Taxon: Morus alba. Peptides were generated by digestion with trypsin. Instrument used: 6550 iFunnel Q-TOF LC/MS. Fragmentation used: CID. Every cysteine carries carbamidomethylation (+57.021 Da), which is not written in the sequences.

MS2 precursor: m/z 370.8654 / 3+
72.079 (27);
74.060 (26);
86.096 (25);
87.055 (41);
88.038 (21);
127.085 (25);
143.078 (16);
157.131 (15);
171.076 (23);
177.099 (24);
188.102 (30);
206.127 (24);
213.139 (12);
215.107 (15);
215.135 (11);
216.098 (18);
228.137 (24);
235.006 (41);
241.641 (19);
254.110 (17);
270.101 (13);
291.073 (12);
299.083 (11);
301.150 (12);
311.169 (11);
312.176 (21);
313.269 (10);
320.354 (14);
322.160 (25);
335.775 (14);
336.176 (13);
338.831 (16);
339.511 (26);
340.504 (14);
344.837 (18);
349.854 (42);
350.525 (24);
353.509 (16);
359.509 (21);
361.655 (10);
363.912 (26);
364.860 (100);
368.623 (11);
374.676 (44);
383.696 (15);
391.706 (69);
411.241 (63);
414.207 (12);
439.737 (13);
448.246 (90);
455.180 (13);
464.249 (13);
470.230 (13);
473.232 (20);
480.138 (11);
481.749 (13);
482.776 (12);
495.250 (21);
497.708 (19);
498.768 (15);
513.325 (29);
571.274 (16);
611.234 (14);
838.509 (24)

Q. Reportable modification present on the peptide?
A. Nope.

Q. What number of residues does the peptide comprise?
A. The peptide has 9 residues.

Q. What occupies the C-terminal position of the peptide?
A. The residue is arginine (R).

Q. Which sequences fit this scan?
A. NTLNWAVHR
Estimated probability: 99%
Competing matches: nothing close

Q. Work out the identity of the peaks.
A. 72.08: immonium V | 74.06: immonium T | 86.10: immonium L/I | 87.06: a1 | 188.10: a2 | 206.13: y3(2+) | 216.10: b2 | 241.64: y4(2+) | 311.17: b3-18 | 312.18: y2 | 364.86: prec-18(3+) | 391.71: y6(2+) | 411.24: y3 | 439.74: y7-17(2+) | 448.25: y7(2+) | 498.77: y8(2+)